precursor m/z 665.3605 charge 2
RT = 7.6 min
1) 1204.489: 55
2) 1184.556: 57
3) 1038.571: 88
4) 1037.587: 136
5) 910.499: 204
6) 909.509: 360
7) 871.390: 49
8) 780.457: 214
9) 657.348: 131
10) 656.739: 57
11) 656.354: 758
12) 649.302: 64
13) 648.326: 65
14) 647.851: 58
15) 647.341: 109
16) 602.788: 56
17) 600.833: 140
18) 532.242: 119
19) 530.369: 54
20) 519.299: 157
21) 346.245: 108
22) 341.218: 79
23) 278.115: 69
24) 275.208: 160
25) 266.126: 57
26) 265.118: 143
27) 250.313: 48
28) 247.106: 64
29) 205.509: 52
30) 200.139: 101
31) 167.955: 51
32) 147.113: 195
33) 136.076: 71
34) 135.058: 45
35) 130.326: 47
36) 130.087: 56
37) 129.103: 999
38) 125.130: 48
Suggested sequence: EYKESYAIAKK, probability 99%
Modified residues: none
Precursor error: +6.6 ppm
Matched intensity: 72%
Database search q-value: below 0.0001
Measured neutral mass: 1328.706 Da
Assigned peaks:
  147.113 y1
  275.208 y2
  346.245 y3
  530.369 y5
  780.457 y7
  909.509 y8
  1037.587 y9
  519.299 y9++
  600.833 y10++
  871.390 b7
  129.103 y1-H2O
  130.087 y1-NH3
  532.242 b4-H2O
  265.118 a2
  656.354 precursor-H2O++
  200.139 AK internal
  136.076 imm(Y)

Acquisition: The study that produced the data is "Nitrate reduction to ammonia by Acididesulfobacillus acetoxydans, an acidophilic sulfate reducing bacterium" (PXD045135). Sample: Acididesulfobacillus acetoxydans. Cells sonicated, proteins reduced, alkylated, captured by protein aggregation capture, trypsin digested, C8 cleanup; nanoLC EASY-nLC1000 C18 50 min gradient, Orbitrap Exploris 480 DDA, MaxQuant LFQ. Experimental condition: strain: DSM 29876; material: cells; medium: anoxic basal medium with glycerol and yeast extract; time: mid-exponential phase; treatment: nitrate as electron acceptor (20 mM nitrate). The protease used was trypsin. Instrument used: Orbitrap Exploris 480. Fragmentation used: HCD.